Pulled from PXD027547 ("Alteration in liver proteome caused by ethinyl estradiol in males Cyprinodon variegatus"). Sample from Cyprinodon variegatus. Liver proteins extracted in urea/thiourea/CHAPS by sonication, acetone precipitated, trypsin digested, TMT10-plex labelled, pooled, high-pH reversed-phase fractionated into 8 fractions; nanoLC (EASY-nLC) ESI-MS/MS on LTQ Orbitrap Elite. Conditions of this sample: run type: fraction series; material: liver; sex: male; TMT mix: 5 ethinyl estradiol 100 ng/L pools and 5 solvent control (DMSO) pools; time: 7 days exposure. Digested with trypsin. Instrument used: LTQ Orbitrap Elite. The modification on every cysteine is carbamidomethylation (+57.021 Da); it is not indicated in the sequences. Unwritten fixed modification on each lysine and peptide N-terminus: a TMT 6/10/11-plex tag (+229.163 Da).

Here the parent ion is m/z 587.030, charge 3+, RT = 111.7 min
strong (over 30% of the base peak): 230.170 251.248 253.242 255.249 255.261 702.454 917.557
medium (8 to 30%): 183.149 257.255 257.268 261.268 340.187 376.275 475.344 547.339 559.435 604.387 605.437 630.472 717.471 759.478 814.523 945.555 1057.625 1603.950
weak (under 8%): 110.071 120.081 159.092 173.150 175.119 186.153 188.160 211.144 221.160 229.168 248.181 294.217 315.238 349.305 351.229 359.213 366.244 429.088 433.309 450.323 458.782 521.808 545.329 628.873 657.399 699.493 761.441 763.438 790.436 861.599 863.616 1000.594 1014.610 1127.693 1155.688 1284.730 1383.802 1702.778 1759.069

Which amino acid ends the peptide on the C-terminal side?
Lysine, symbol K.

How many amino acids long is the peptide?
Length: 9 residues.

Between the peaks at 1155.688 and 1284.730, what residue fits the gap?
The match is glutamate (E): gap 129.042, residue mass 129.043.

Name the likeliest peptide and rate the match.
- KN(deam)GWPLEVK, probability 0.99

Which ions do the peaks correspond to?
mz,ion
376.28,y1
475.34,y2
604.39,y3
717.47,y4
814.52,y5
1000.59,y6
1057.63,y7
294.22,b1²⁺
702.45,b2
759.48,b3
945.56,b4
521.81,b5²⁺
1155.69,b6
1284.73,b7
1383.80,b8
559.44,a1
917.56,a4
1127.69,a6
1759.07,precursor
340.19,int. PLE
159.09,imm W
230.17,whole tag